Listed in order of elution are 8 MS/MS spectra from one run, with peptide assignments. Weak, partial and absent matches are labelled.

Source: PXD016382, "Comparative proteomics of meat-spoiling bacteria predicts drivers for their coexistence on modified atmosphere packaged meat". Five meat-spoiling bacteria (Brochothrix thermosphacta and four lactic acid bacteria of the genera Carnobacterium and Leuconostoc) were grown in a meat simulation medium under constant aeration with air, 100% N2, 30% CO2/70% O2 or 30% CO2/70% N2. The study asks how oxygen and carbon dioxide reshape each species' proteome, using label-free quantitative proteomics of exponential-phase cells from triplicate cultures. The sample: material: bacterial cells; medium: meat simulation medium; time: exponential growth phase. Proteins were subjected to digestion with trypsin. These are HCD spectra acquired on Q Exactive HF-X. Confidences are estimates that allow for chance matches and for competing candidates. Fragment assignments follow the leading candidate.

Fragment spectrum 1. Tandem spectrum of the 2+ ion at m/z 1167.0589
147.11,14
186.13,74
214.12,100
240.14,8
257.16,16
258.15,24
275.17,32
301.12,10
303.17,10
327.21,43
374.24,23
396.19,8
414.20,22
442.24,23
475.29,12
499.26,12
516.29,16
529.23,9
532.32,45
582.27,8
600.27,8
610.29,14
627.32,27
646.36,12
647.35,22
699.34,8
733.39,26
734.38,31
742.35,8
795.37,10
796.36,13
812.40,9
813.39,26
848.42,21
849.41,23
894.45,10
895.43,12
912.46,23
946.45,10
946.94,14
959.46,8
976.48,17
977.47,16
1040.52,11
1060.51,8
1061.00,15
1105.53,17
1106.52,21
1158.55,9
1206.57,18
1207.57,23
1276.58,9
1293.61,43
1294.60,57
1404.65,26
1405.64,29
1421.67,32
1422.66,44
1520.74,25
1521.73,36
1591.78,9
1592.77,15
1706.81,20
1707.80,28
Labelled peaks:
147.11,y1 +K
275.17,y2 +Q
374.24,y3 +V
475.29,y4 +T
532.32,y5 +G
646.36,y6 +N
733.39,y7 +S
848.42,y8 +D
976.48,y9 +Q
1105.53,y10 +E
1206.57,y11 +T
1293.61,y12 +S
1421.67,y13 +Q
1520.74,y14 +V
1591.78,y15 +A
1706.81,y16 +N[Deamidated]
946.45,y18(2+) +GQ
1060.51,y20(2+) +LD
214.12,b2 +NV
327.21,b3 +L
442.24,b4 +D
499.26,b5 +G
627.32,b6 +Q
742.35,b7 +N[Deamidated]
813.39,b8 +A
912.46,b9 +V
1040.52,b10 +Q
257.16,y2-18
258.15,y2-17
959.46,y9-17
1276.58,y12-17
1404.65,y13-17
610.29,b6-17
795.37,b8-18
796.36,b8-17
894.45,b9-18
895.43,b9-17
186.13,a2
1158.55,p-17(2+)
301.12,int. DGQ
414.20,int. LDGQ
946.94,y18(2+) 13C
1061.00,y20(2+) 13C
1106.52,y10 13C
1422.66,y13 13C
1592.77,y15 13C
1707.80,y16 13C
Putative peptide: NVLDGQN[Deamidated]AVQSTEQDSNGTVQK (0.99)
Theoretical neutral mass: 2332.0779 Da
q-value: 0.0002
Order taken from the database: N1-V2

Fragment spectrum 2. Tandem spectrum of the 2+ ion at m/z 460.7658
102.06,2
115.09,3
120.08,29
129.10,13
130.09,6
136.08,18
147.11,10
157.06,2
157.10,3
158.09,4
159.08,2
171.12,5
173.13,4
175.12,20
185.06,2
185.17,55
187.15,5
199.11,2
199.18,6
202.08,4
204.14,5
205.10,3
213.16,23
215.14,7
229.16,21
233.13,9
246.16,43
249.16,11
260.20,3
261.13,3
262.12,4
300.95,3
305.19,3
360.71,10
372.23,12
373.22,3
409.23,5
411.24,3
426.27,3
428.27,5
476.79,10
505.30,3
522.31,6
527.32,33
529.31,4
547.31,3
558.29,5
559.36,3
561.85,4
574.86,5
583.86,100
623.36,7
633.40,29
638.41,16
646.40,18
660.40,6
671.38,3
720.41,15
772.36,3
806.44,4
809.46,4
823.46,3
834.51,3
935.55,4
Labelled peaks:
147.11,y1 +K
204.14,y2 +G
305.19,y3 +T
547.31,y5 +EL
660.40,y6 +L
823.46,y7 +Y
261.13,b2 +PY
129.10,y1-18
130.09,y1-17
806.44,y7-17
233.13,a2
102.06,imm. E
136.08,imm. Y
Putative peptide: PYLELTGK (0.90)
Theoretical neutral mass: 919.5015 Da
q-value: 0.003
Order taken from the database: E4-L5

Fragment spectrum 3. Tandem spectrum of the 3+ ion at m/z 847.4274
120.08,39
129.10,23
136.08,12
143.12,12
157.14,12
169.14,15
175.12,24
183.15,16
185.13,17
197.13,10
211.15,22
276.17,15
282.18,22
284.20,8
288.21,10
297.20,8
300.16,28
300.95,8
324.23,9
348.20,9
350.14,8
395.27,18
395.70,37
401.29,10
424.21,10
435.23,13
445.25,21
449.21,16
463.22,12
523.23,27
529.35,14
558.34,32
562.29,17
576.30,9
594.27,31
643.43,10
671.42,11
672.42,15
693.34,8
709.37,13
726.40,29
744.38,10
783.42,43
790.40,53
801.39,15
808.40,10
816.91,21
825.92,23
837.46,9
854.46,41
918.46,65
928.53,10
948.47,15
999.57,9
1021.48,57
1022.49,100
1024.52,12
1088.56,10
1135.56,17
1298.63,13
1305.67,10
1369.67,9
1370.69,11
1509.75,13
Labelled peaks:
175.12,y1 +R
523.23,y5
594.27,y6 +A
693.34,y7 +V
790.40,y8 +P
395.70,y8(2+)
424.21,y9(2+) +G
918.46,y10 +A
1088.56,y12 +GI
185.13,b2 +IA
300.16,b3 +D
463.22,b4 +Y
562.29,b5 +V
709.37,b6 +F
837.46,b7 +K
1305.67,b12
1509.75,b14 +FG
726.40,y8-64
783.42,y9-64
854.46,y10-64
157.14,a2
435.23,a4
350.14,int. ADY
449.21,int. ADYV
120.08,imm. F
136.08,imm. Y
Putative peptide: IADYVFKPNAEGFGIAGPVAGM[Oxidation]SGR (0.90)
Theoretical neutral mass: 2539.2529 Da
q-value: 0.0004
Order taken from the database: I1-A2, P8-G12, G21-G24

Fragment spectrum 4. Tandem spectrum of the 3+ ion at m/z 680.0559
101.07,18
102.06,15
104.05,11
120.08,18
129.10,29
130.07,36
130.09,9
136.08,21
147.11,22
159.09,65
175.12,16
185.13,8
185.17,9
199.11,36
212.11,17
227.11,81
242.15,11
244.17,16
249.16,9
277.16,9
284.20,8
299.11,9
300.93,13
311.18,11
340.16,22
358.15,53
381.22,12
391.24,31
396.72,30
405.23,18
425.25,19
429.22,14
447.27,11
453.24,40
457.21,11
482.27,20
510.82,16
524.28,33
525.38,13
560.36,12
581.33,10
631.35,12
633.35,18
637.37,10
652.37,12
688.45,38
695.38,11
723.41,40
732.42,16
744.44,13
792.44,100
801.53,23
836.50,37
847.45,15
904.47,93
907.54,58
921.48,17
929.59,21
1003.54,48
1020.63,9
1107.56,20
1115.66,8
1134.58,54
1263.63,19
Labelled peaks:
147.11,y1 +K
381.22,y3 +YA
482.27,y4 +T
581.33,y5 +V
695.38,y6 +N
792.44,y7 +P
396.72,y7(2+)
921.48,y8 +E
1107.56,y9 +W
525.38,b5
688.45,b6 +Y
801.53,b7 +I
929.59,b8 +Q
1115.66,b9 +W
129.10,y1-18
130.09,y1-17
284.20,int. LGI
311.18,int. PNV
447.27,int. GILY
101.07,imm. Q
102.06,imm. E
136.08,imm. Y
159.09,imm. W
Putative peptide: KLGILYIQWEPNVTYAK via the M+2 peak (0.50); else KIGILYIQWEPNVTYAK via the M+2 peak (0.50)

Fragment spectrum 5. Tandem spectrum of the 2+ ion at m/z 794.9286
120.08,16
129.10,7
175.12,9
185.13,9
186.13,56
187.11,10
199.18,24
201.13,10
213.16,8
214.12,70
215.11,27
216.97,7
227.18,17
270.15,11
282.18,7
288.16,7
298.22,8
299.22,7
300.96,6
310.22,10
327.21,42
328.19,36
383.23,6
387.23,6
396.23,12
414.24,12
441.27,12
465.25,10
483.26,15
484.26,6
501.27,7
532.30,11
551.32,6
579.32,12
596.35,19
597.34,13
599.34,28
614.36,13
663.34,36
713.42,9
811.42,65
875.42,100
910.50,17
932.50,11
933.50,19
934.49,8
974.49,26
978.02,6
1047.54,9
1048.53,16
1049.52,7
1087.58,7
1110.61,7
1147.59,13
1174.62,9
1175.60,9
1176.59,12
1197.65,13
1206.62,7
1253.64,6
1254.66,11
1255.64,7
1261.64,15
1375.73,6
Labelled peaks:
175.12,y1 +R
532.30,y4 +PIM[Oxidation]
663.34,y5 +M
875.42,y7 +PD
974.49,y8 +V
1087.58,y9 +L
1174.62,y10 +S
1261.64,y11 +S
214.12,b2 +NV
327.21,b3 +L
414.24,b4 +S
501.27,b5 +S
614.36,b6 +L
599.34,y5-64
811.42,y7-64
910.50,y8-64
1110.61,y10-64
1197.65,y11-64
396.23,b4-18
483.26,b5-18
596.35,b6-18
186.13,a2
201.13,int. LS
213.16,int. VL
270.15,int. LSS-18
288.16,int. LSS
310.22,int. LVP
387.23,int. VLSS
Putative peptide: NVLSSLVPDMPIM[Oxidation]R via the M+1 peak (0.95)
Theoretical neutral mass: 1586.8160 Da
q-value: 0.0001
Order taken from the database: N1-V2, P8-D9, P11-M13

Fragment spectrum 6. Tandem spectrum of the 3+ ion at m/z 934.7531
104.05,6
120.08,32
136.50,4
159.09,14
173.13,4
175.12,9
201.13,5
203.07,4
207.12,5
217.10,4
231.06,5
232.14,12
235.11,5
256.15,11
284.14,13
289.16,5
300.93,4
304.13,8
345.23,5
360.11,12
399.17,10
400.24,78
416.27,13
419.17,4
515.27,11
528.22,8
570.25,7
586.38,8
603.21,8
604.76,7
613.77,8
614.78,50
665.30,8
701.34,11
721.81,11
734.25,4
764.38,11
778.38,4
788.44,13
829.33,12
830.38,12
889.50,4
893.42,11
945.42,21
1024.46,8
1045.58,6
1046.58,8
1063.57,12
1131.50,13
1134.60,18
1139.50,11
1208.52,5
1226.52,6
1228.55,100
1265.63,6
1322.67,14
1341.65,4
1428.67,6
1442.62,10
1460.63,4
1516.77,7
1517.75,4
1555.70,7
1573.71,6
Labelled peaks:
175.12,y1 +R
400.24,y3 +PQ
515.27,y4 +D
701.34,y5 +W
830.38,y6 +E
945.42,y7 +D
1131.50,y8 +W
1228.55,y9 +P
614.78,y9(2+)
1341.65,y10 +L
1428.67,y11 +S
665.30,b6
764.38,b7 +V
893.42,b8 +E
1024.46,b9 +M
1139.50,b10 +D
570.25,b10(2+)
1226.52,b11 +S
613.77,b11(2+)
1460.63,b13 +FS
1573.71,b14 +L
1208.52,b11-18
604.76,b11-18(2+)
1442.62,b13-18
721.81,b13-18(2+)
1555.70,b14-18
201.13,a2
203.07,int. DS
207.12,int. SF-28
217.10,int. SF-18
235.11,int. SF
256.15,int. PW-28
284.14,int. PW
399.17,int. PWD
528.22,int. PWDE
829.33,int. PWDEWD
104.05,imm. M
120.08,imm. F
159.09,imm. W
Putative peptide: IDGQHNVEMDSFSLPWDEWDPQR via the M+1 peak (0.90)
Theoretical neutral mass: 2800.2187 Da
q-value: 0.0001
Order taken from the database: I1-N6, P21-Q22

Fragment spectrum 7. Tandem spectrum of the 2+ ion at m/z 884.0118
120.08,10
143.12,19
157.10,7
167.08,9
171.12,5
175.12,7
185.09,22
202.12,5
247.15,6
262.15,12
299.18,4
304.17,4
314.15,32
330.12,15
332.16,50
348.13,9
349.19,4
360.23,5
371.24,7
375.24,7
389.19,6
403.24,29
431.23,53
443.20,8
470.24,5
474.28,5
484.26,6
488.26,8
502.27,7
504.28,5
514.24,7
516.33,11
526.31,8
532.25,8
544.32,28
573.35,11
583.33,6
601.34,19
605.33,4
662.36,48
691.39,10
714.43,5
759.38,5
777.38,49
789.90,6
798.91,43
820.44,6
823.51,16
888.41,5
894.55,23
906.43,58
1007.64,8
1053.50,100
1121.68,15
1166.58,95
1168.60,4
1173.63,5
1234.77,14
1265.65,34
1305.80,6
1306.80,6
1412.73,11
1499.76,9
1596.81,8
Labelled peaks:
175.12,y1 +R
371.24,y3 +PV
823.51,y7
894.55,y8 +A
1007.64,y9 +I
1121.68,y10 +N
1234.77,y11 +L
1305.80,y12 +A
348.13,b3 +EAM[Oxidation]
532.25,b5 +LA
759.38,b7 +LN
330.12,b3-18
443.20,b4-18
514.24,b5-18
1306.80,y12 13C
Putative peptide: EAM[Oxidation]LALNIAPIIEPVR via the M+1 peak (0.90)
Theoretical neutral mass: 1764.9808 Da
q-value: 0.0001
Order taken from the database: E1-M3, P10-E13, P14-V15

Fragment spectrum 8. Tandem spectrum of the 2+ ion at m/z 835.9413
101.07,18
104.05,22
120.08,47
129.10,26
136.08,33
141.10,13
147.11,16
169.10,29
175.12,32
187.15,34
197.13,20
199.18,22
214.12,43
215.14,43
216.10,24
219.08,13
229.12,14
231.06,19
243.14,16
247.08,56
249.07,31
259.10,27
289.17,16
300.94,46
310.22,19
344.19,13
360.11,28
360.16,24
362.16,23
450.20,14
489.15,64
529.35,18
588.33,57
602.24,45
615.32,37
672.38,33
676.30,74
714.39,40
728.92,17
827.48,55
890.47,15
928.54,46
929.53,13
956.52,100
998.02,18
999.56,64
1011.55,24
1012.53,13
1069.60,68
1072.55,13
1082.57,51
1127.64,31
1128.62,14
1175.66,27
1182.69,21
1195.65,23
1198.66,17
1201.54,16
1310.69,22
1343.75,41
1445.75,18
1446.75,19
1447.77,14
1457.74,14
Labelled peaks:
175.12,y1 +R
289.17,y2 +N
1082.57,y10
1195.65,y11 +L
1310.69,y12 +D
1457.74,y13 +F
214.12,b2 +VN
120.08,imm. F
Putative peptide: VNFDLANDLGN[Ammonia-loss]LLNR (0.20); else VNFDLAN[Ammonia-loss]DLGNLLNR (0.20)